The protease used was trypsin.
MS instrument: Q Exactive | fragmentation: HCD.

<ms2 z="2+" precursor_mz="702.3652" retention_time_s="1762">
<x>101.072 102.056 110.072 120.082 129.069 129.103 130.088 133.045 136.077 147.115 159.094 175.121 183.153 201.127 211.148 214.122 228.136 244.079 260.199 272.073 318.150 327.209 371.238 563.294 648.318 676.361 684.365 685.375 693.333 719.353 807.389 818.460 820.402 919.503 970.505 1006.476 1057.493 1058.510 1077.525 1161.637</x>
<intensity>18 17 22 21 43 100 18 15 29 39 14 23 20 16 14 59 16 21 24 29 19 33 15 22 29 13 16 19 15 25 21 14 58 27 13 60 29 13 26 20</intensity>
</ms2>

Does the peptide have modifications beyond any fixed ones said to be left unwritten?
No, none.

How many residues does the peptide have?
Residues: 13.

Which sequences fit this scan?
VNLAWTAGNSNTR
ID confidence: high

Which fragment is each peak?
immonium W 159.094; y1 175.121; b2 214.122; b3 327.209; y6 648.318; b6 685.375; y7 719.353; y8 820.402; y9 1006.476; y10 1077.525